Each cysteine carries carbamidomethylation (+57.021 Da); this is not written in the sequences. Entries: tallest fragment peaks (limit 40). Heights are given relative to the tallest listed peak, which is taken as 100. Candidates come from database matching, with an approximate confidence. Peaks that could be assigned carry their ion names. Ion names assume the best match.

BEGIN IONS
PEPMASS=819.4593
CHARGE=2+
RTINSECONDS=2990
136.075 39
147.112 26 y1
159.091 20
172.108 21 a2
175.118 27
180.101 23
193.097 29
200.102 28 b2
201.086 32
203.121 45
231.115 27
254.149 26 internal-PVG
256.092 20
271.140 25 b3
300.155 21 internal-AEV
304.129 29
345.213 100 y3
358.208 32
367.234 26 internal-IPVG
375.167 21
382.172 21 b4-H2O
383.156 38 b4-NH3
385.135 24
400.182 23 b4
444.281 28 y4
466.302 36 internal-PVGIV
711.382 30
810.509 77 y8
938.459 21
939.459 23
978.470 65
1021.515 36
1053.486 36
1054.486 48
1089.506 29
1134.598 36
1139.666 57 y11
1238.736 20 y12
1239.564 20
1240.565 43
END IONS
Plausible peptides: {"QAAEVSEIPVGIVPTK": 0.99}
Theoretical neutral mass: 1636.9036 Da
Precursor error: +0.3 ppm
Intensity explained: 43%
Bond coverage: 8 of 15
Stretches of unproven order: Q1-A2, S6-I8, P9-I12, P14-T15

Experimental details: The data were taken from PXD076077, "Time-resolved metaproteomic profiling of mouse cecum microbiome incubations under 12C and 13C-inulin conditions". Cecal microbial cells incubated anaerobically at 37 °C in 10-fold diluted Gifu medium with 4 g/l inulin or U-13C-inulin; proteins trypsin-digested; label-free DDA LC-MS/MS on Orbitrap Fusion. Enzyme: trypsin. The peptide ions were fragmented by HCD; the mass spectrometer was Orbitrap Fusion.